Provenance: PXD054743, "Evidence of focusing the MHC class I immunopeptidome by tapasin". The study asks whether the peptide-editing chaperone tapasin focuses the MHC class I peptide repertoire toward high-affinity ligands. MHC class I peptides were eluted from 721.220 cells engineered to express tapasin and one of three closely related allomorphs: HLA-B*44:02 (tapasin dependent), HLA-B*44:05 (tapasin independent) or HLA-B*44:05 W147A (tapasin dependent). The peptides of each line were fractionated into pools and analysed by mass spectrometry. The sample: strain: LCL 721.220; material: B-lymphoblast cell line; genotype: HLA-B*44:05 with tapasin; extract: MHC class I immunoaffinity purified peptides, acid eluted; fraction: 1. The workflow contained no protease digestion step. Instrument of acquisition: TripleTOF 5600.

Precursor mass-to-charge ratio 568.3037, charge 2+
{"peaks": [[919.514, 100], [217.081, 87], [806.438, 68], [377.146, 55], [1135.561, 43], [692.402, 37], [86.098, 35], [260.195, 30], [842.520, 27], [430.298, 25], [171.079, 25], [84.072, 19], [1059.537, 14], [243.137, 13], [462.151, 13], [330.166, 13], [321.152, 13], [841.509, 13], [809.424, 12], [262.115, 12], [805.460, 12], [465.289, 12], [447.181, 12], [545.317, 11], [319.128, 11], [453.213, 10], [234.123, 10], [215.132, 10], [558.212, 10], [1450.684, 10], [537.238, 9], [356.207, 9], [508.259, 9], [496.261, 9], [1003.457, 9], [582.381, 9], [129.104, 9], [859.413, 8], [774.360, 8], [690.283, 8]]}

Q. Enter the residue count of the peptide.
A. Residues: 10.

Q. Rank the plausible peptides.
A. SEINFDGIKL
Confidence: 99%

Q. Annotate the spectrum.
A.
- immonium L/I, 86.10
- b2+, 217.08
- int. NF-CO, 234.12
- y2+, 260.20
- int. NF, 262.12
- b3+, 330.17
- int. NFD, 377.15
- y4+, 430.30
- y6+, 692.40
- y7+, 806.44
- y8+, 919.51

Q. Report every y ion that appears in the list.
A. y2, y4, y6, y7 and y8.